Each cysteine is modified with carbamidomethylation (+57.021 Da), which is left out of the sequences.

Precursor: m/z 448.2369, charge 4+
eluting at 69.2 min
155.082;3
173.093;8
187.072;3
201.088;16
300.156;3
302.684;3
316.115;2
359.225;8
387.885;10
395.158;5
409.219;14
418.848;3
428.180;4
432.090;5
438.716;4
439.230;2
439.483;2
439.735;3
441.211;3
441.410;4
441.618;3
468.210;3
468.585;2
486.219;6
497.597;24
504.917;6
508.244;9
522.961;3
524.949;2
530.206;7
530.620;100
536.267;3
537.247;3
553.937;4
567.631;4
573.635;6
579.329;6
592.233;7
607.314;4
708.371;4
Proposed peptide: AEVSVDRNSDLPGFRK
Reliability: high
PTMs: none
Molecular formula: C76H124N24O26
Monoisotopic mass: 1788.9119 Da
Error: +3.7 ppm
Share of listed intensity explained: 57%
Cleavages seen: 6 of 15
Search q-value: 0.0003
Residues whose order the peaks leave open: V5-D10, P12-K16
Ion assignments: 155.08 is int(PG), 173.09 is a_2, 201.09 is b_2, 300.16 is b_3, 302.68 is y_5++, 359.23 is y_6++, 468.59 is y_12+++, 497.60 is y_13+++, 530.62 is y_14+++, 537.25 is b_10++, 573.64 is y_15+++

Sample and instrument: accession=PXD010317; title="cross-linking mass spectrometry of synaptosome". The origin of the sample is Mus musculus. Sample conditions: run type: fraction series; strain: C57BL/6; material: cerebellum; extract: synaptosome fraction; treatment: DSSO cross-linking; fraction: SCX fraction 19. Proteins were digested with trypsin. Precursors were fragmented using CID; instrument: LTQ Orbitrap Elite.